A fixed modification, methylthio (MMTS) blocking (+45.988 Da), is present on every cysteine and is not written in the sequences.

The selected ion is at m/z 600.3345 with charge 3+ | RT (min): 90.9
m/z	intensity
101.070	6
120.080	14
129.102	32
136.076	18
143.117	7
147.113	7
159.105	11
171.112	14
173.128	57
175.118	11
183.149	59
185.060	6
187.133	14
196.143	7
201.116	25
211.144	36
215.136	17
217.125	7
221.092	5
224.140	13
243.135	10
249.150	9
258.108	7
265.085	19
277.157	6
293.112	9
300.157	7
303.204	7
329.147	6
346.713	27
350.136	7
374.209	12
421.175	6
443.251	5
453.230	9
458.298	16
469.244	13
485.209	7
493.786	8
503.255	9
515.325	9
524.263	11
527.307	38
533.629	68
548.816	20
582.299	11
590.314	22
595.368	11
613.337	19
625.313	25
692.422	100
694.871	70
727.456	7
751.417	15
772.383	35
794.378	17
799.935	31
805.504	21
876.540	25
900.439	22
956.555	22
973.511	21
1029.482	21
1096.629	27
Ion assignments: 136.076 [imm(Y)], 173.128 [a2], 175.118 [y1], 346.713 [y6(2+)], 350.136 [internal YEG], 374.209 [internal PIY], 421.175 [internal EGYA], 533.629 [y14(3+)], 548.816 [y10(2+)], 595.368 [y5], 613.337 [y11(2+)], 692.422 [y6], 694.871 [y12(2+)], 751.417 [y13(2+)], 799.935 [y14(2+)], 805.504 [y7], 876.540 [y8], 1096.629 [y10]
Peptide candidates:
1) TVPIYEGYALPHAVLR	0.99
Elemental formula: C85H131N21O22 | Theoretical neutral mass: 1797.9778 Da | Error: +2.2 ppm | Bonds covered: 10 of 15 | Peptide ends: one end was not made by the enzyme

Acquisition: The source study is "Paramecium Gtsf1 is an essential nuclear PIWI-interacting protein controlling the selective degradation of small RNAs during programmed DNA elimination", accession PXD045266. The sample analysed here came from Paramecium triaurelia. Experimental condition: strain: 51; material: whole cells; time: about 1.5 h before onset of autogamy; extract: anti-FLAG immunoprecipitation. The digesting enzyme was trypsin. Tandem mass spectra were obtained on LTQ Orbitrap Elite.